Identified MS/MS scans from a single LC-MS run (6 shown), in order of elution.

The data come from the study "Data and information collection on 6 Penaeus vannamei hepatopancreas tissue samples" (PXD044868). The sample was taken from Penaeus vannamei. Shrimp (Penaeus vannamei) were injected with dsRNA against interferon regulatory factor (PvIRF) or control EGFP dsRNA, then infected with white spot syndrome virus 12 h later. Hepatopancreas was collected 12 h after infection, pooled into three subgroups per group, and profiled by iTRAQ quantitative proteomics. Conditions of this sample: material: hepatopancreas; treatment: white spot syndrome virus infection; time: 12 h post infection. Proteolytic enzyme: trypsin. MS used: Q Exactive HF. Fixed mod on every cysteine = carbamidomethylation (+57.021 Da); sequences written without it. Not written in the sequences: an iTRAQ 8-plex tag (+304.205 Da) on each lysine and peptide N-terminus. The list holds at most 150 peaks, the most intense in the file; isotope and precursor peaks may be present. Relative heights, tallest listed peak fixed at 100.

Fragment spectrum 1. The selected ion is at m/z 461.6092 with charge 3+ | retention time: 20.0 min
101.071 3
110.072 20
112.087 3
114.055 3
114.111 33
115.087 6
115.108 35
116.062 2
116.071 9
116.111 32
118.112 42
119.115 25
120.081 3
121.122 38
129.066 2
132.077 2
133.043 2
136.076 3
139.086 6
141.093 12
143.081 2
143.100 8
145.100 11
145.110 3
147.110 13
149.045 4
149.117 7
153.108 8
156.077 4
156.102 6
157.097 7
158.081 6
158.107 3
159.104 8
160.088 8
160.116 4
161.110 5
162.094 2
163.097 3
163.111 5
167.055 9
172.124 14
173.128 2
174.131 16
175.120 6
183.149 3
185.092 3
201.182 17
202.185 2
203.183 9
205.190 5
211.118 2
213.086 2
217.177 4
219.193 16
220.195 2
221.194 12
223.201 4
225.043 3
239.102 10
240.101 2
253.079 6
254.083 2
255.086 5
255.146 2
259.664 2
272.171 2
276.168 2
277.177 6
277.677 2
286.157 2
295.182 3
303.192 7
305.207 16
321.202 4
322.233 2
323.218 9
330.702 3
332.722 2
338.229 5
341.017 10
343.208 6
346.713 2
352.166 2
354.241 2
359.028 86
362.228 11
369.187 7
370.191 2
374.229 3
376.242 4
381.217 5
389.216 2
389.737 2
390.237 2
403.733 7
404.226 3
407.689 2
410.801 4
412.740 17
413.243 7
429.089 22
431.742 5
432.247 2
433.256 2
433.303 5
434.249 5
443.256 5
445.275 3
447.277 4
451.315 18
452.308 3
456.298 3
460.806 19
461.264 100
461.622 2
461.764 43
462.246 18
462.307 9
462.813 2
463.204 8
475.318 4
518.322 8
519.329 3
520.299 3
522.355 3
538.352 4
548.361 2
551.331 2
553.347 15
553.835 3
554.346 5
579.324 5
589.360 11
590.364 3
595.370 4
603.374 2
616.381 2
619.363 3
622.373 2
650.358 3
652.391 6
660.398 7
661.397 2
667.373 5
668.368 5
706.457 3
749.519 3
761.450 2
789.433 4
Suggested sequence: AAAAAAGGSK [0.90]
Fragment assignments: [(114.111, "reporter"), (115.108, "reporter"), (116.111, "reporter"), (118.112, "reporter"), (119.115, "reporter"), (121.122, "reporter"), (433.256, "y7++"), (451.315, "y1"), (518.322, "b3"), (519.329, "b3 iso1"), (538.352, "y2"), (589.360, "b4"), (590.364, "b4 iso1"), (595.370, "y3"), (652.391, "y4"), (660.398, "b5"), (661.397, "b5 iso1")]

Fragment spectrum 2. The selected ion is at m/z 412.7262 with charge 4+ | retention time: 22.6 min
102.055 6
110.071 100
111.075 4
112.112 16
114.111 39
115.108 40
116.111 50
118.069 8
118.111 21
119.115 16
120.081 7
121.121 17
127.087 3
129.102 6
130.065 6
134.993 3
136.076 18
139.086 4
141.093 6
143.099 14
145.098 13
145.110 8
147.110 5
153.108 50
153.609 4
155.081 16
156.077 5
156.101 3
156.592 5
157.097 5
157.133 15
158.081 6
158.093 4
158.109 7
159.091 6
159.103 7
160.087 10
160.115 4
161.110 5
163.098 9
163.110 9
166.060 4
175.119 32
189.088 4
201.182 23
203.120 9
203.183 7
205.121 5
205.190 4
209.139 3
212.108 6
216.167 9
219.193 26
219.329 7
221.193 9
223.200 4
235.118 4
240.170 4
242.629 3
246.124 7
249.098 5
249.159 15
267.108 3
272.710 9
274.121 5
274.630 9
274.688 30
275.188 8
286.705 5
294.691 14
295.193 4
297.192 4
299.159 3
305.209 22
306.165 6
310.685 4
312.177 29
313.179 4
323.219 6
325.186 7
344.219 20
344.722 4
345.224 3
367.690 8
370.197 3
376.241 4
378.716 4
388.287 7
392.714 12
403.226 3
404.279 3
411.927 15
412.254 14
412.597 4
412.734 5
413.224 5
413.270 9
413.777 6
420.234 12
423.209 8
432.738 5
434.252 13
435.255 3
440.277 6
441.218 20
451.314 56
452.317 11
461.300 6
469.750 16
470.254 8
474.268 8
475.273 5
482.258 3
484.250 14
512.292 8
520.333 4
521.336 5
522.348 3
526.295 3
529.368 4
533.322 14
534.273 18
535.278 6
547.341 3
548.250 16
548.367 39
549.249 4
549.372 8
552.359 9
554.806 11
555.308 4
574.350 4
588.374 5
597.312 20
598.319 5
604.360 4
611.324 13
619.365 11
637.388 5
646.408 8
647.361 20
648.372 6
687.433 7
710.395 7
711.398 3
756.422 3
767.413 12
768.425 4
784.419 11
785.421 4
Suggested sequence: DNLHPGIGVEHR [0.99]
Fragment assignments: [(102.055, "E immonium"), (110.071, "H immonium"), (111.075, "H immonium iso1"), (114.111, "reporter"), (115.108, "reporter"), (116.111, "reporter"), (118.111, "reporter"), (119.115, "reporter"), (121.121, "reporter"), (156.592, "y2++"), (158.093, "y1-NH3"), (175.119, "y1"), (212.108, "y3-H2O++"), (299.159, "y5++"), (305.209, "tag ion"), (312.177, "y2"), (313.179, "y2 iso1"), (325.186, "internal PGIG"), (392.714, "b4++"), (420.234, "b1"), (423.209, "y3-H2O"), (432.738, "y8++"), (441.218, "y3"), (469.750, "b6++"), (470.254, "b6++ iso1"), (526.295, "b7++"), (534.273, "b2"), (535.278, "b2 iso1"), (554.806, "b8++"), (555.308, "b8++ iso1"), (597.312, "y5"), (598.319, "y5 iso1"), (619.365, "a3"), (647.361, "b3"), (710.395, "y6"), (711.398, "y6 iso1"), (767.413, "y7"), (784.419, "b4"), (785.421, "b4 iso1")]

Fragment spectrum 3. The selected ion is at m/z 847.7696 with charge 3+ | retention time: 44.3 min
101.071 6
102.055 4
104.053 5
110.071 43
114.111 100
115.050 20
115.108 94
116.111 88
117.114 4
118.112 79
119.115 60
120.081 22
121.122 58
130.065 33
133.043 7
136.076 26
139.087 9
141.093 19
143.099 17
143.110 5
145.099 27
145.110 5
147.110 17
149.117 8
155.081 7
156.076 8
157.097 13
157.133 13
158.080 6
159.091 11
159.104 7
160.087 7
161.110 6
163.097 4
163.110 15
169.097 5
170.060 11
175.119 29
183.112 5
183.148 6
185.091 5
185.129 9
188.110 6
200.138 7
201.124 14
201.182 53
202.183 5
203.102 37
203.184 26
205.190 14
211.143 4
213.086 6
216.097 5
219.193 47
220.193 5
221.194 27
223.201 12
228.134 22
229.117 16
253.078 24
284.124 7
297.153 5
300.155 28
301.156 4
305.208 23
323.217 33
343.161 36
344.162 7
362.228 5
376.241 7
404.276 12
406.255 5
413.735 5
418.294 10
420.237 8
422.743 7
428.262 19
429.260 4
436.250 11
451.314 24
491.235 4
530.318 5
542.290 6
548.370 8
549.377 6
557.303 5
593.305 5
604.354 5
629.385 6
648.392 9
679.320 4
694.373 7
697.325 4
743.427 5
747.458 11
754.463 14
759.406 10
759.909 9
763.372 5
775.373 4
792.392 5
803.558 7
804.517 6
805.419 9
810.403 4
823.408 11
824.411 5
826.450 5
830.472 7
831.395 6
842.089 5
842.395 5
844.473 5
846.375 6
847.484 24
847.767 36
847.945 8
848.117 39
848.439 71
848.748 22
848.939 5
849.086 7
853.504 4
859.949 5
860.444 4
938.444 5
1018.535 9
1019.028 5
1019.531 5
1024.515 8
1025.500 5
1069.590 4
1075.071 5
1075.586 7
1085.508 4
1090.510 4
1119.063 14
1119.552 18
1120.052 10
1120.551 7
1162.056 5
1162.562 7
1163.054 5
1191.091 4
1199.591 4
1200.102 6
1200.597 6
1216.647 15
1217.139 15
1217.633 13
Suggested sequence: MCTLVDKFDEHEGPVR [0.90]
Fragment assignments: [(102.055, "E immonium"), (104.053, "M immonium"), (110.071, "H immonium"), (114.111, "reporter"), (115.108, "reporter"), (116.111, "reporter"), (117.114, "reporter"), (118.112, "reporter"), (119.115, "reporter"), (121.122, "reporter"), (133.043, "C(cam) immonium"), (175.119, "y1"), (428.262, "y4"), (436.250, "b1"), (557.303, "y5"), (679.320, "b3-H2O"), (694.373, "y6"), (697.325, "b3"), (759.406, "y10++"), (759.909, "y10++ iso1"), (792.392, "b4-H2O"), (810.403, "b4"), (823.408, "y7"), (824.411, "y7 iso1"), (842.089, "precursor-NH3+++"), (859.949, "b9++"), (860.444, "b9++ iso1"), (938.444, "y8"), (1024.515, "b6"), (1085.508, "y9")]

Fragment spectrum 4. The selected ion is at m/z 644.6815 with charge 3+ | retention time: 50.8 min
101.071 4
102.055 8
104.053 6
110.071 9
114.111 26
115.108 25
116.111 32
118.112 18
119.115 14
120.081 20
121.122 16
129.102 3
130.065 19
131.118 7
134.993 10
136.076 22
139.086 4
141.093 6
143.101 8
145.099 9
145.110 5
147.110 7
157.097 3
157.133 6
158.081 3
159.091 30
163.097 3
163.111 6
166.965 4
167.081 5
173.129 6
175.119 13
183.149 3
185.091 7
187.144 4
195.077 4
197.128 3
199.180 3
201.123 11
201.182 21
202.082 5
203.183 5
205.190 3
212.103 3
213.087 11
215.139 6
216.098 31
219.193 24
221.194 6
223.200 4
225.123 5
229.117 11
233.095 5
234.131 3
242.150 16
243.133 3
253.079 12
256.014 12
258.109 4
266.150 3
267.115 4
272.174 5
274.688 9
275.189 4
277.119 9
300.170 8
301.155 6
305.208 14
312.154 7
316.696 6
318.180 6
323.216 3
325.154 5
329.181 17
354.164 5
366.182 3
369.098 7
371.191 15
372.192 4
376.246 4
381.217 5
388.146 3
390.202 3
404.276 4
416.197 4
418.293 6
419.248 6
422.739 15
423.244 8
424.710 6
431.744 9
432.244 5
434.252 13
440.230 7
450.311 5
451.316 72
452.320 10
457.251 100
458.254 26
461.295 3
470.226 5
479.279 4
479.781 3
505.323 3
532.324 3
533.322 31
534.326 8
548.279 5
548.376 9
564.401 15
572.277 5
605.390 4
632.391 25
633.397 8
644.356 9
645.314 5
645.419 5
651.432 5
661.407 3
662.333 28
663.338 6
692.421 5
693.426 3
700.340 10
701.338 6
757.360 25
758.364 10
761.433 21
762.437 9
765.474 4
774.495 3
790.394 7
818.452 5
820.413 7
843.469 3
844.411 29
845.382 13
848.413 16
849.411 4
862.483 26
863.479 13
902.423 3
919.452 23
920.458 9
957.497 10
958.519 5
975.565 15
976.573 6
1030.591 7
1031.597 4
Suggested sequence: EVVETLLSGGADPNAR [0.99]
Fragment assignments: [(102.055, "E immonium"), (114.111, "reporter"), (115.108, "reporter"), (116.111, "reporter"), (118.112, "reporter"), (119.115, "reporter"), (121.122, "reporter"), (175.119, "y1"), (202.082, "internal SGG"), (434.252, "b1"), (440.230, "y4-NH3"), (457.251, "y4"), (458.254, "y4 iso1"), (505.323, "a2"), (533.322, "b2"), (534.326, "b2 iso1"), (572.277, "y5"), (632.391, "b3"), (633.397, "b3 iso1"), (700.340, "y7"), (701.338, "y7 iso1"), (757.360, "y8"), (758.364, "y8 iso1"), (761.433, "b4"), (762.437, "b4 iso1"), (862.483, "b5"), (863.479, "b5 iso1"), (975.565, "b6"), (976.573, "b6 iso1")]

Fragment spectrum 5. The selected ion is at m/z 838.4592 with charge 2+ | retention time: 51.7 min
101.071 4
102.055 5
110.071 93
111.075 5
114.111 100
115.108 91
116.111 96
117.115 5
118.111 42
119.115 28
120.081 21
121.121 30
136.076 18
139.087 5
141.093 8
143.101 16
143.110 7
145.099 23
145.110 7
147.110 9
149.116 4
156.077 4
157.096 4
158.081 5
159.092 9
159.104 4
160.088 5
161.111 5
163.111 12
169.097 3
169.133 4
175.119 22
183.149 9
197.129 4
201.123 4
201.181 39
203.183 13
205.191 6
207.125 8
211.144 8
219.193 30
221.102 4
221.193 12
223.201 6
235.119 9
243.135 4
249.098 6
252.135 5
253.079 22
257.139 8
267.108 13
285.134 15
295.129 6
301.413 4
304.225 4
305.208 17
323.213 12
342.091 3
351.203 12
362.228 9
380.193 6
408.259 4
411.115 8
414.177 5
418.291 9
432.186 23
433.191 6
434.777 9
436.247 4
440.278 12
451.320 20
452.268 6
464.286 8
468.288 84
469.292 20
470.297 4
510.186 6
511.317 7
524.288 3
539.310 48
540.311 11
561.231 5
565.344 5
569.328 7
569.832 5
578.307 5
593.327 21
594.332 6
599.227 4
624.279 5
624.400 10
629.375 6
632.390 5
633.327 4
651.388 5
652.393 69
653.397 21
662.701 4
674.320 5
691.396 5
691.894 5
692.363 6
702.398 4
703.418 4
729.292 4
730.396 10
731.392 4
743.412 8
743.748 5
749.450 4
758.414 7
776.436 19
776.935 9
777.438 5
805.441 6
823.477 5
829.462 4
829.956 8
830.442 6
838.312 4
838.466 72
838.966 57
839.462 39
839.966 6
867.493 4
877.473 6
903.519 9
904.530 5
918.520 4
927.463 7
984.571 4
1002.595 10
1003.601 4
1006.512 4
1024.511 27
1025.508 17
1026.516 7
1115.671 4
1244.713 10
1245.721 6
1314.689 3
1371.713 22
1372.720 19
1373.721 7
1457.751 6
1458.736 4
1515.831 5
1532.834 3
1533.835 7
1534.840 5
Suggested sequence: GSENLLEAAVAAAR [0.90]
Fragment assignments: [(102.055, "E immonium"), (114.111, "reporter"), (115.108, "reporter"), (116.111, "reporter"), (117.115, "reporter"), (118.111, "reporter"), (119.115, "reporter"), (121.121, "reporter"), (175.119, "y1"), (362.228, "b1"), (436.247, "y9++"), (578.307, "b3"), (629.375, "y7"), (692.363, "b4"), (758.414, "y8"), (777.438, "a5"), (805.441, "b5"), (829.462, "precursor-H2O++"), (829.956, "precursor-NH3++"), (838.466, "precursor++"), (838.966, "precursor++ iso1"), (839.462, "precursor++ iso2"), (839.966, "precursor++ iso3"), (918.520, "b6"), (984.571, "y10"), (1314.689, "y13")]

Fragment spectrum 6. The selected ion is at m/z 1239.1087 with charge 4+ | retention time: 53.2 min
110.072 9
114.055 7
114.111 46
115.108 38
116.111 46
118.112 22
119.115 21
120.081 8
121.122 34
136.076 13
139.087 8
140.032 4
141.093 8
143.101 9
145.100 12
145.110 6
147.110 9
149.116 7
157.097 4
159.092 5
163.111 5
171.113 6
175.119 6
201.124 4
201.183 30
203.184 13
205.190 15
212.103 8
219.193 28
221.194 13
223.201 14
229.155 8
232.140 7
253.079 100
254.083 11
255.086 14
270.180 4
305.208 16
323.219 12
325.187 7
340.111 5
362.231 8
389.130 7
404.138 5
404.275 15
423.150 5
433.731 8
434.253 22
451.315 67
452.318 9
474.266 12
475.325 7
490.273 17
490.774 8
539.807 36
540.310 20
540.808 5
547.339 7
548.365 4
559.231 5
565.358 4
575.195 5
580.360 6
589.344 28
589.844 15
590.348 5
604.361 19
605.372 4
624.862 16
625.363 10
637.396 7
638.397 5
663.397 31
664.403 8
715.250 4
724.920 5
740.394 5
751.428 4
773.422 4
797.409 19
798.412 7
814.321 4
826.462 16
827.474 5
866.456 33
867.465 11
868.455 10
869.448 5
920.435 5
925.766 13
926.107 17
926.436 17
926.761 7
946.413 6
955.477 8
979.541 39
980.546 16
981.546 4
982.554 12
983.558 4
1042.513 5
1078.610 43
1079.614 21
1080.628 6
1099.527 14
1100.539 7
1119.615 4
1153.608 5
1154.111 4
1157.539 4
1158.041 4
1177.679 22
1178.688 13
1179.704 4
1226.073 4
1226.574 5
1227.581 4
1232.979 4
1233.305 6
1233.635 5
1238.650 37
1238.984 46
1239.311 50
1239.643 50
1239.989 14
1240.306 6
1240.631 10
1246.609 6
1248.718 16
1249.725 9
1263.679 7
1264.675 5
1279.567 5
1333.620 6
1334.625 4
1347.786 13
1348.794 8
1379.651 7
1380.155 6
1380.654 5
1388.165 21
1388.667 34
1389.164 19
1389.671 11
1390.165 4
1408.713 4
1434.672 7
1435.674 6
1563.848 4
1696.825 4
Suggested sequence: GLEFDLVVAVTDGDADSAVPNLHENTEYNHYGSHGVYPDK [0.99]
Fragment assignments: [(110.072, "H immonium"), (114.111, "reporter"), (115.108, "reporter"), (116.111, "reporter"), (118.112, "reporter"), (119.115, "reporter"), (121.122, "reporter"), (136.076, "Y immonium"), (270.180, "internal VVA"), (325.187, "internal PNL"), (362.231, "b1"), (389.130, "internal TDGD"), (451.315, "y1"), (452.318, "y1 iso1"), (475.325, "b2"), (604.361, "b3"), (663.397, "y3"), (664.403, "y3 iso1"), (751.428, "b4"), (826.462, "y4"), (866.456, "b5"), (867.465, "b5 iso1"), (925.766, "y21+++"), (926.107, "y21+++ iso1"), (926.436, "y21+++ iso2"), (979.541, "b6"), (980.546, "b6 iso1"), (981.546, "b6 iso2"), (982.554, "y6"), (983.558, "y6 iso1"), (1078.610, "b7"), (1079.614, "b7 iso1"), (1119.615, "y7"), (1157.539, "y17++"), (1158.041, "y17++ iso1"), (1177.679, "b8"), (1178.688, "b8 iso1"), (1226.073, "y18++"), (1226.574, "y18++ iso1"), (1248.718, "b9"), (1249.725, "b9 iso1"), (1263.679, "y9"), (1264.675, "y9 iso1"), (1347.786, "b10"), (1348.794, "b10 iso1"), (1379.651, "y21-NH3++"), (1380.155, "y21-NH3++ iso1"), (1380.654, "y21-NH3++ iso2"), (1388.165, "y21++"), (1388.667, "y21++ iso1"), (1389.164, "y21++ iso2"), (1389.671, "y21++ iso3"), (1408.713, "y10-H2O"), (1563.848, "b12")]